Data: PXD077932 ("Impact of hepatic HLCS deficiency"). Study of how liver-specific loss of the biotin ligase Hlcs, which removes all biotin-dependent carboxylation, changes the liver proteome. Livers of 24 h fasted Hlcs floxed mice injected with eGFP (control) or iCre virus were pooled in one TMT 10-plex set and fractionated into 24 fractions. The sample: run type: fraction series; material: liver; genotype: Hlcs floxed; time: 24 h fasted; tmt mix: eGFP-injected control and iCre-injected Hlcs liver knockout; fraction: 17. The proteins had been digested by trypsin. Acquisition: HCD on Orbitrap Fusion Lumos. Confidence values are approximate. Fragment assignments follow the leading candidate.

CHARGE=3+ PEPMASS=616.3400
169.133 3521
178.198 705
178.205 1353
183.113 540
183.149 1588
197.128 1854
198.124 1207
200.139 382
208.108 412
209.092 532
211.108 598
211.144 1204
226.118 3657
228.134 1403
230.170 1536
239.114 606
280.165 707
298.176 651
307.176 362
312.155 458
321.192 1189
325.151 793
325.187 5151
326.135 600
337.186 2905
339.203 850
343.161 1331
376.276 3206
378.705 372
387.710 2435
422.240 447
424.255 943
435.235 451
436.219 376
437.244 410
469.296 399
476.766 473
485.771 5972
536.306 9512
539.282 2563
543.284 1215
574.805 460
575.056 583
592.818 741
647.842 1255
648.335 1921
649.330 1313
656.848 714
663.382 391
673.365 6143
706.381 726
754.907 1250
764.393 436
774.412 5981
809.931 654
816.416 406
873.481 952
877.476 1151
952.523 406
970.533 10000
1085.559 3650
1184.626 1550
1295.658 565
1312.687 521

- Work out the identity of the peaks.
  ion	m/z
y6	970.53
y2	536.31
y3	673.37
y4	774.41
y6++	485.77
internal-QPV	325.19
internal-PQ	226.12
y7	1085.56
internal-PV-CO	169.13
y1	376.28
y3++	337.19
internal-PVQVD	539.28
y4++	387.71
y9-NH3++	648.34
internal-PV	197.13
a2	183.15
y8	1184.63
cleaved tag	230.17
internal-VQ	228.13
internal-QVD	343.16
b12-NH3++	647.84
y11++	754.91
y7++	543.28
internal-PQ-CO	198.12
b2	211.14
b3-H2O	321.19
b8	877.48
y5	873.48
internal-PVQV	424.26
b3	339.20
y8++	592.82
y10++	706.38
y9++	656.85
internal-PVT-H2O	280.17
y12-H2O++	809.93
internal-PVT	298.18
internal-TH	239.11
y9-NH3	1295.66
y9	1312.69
y6-H2O++	476.77
internal-VDP	312.16
internal-PVTH	435.24
internal-PQPV	422.24
y5++	437.24
y6-H2O	952.52
b6	663.38
internal-VQ-CO	200.14
y4-H2O++	378.71

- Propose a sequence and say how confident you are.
  LPQPVQVDPVTHC(cam)K(tmt) [high, 99%]

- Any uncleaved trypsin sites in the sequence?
  The peptide contains none.

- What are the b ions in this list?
  b2, b3, b6 and b8.

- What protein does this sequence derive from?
  Integrin beta-1 (Itgb1, P09055), residues 679 to 692.